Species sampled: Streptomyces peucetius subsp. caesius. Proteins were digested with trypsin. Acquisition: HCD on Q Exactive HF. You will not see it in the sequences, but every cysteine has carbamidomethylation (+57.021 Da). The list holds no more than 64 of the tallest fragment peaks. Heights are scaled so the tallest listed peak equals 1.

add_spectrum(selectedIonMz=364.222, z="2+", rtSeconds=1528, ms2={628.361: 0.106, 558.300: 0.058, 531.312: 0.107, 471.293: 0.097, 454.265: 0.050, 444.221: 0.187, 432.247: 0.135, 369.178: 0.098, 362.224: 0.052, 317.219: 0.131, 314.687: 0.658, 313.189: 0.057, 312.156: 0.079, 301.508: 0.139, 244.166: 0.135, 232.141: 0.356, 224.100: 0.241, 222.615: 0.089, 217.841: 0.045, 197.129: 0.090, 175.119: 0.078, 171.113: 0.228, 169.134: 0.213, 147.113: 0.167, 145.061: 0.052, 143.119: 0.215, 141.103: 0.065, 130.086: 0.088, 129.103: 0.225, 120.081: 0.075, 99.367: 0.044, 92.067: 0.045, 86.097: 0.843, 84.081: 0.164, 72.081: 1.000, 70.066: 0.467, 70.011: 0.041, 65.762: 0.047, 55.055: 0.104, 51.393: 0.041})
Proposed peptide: VPVDGLK
Assignment confidence: confident
Elemental formula: C33H58N8O10; Calculated monoisotopic mass: 726.4276 Da; Explained intensity: 71%; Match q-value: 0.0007; Protein match: M20/M25/M40 family metallo-hydrolase (OGH68_07065, A0ABY6I5I4); Protein positions: 422-428; Taxon: Streptomyces peucetius; Precursor neutral mass: 726.429 Da
Fragment matches: y1 = 147.113; y3 = 317.219; y4 = 432.247; y5 = 531.312; y6 = 628.361; y6++ = 314.687; b2 = 197.129; y1-H2O = 129.103; y1-NH3 = 130.086; a2 = 169.134; GL-CO internal = 143.119; GL internal = 171.113; PVD internal = 312.156; PVDG internal = 369.178; imm. P = 70.066; imm. V = 72.081; imm. K-NH3 = 84.081; imm. L/I = 86.097